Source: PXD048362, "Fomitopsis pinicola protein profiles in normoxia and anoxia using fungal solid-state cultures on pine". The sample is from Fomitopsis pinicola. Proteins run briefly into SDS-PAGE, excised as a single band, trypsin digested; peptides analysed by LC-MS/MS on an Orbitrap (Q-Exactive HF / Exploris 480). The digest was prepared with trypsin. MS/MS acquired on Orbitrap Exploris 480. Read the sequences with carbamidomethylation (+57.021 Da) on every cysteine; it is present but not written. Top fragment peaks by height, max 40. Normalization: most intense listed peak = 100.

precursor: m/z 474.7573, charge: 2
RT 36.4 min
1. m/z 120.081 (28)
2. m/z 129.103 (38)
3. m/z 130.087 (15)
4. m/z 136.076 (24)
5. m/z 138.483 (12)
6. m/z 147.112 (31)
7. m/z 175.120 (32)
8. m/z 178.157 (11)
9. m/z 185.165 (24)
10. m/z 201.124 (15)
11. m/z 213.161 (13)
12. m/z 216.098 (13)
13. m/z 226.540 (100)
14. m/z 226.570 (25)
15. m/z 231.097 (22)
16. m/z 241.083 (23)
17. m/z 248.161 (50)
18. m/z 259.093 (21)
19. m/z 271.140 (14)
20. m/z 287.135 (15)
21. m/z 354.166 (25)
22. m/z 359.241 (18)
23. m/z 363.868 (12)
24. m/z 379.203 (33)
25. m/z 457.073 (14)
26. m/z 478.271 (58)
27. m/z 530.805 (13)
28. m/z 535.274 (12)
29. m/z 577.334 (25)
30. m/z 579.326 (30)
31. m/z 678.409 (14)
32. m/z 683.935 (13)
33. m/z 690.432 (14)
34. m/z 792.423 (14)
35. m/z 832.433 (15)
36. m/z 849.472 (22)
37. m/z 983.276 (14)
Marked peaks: y1 = 147.11, y2 = 248.16, y3 = 379.20, y4 = 478.27, y5 = 577.33, y6 = 690.43, b2 = 259.09, y1-H2O = 129.10, y1-NH3 = 130.09, b2-H2O = 241.08, b3-H2O = 354.17, a2 = 231.10
Suggested sequence: EELVVMTK
Match probability: 0.75
Next best: EEIVVMTK (0.25)
Measured neutral mass: 947.500 Da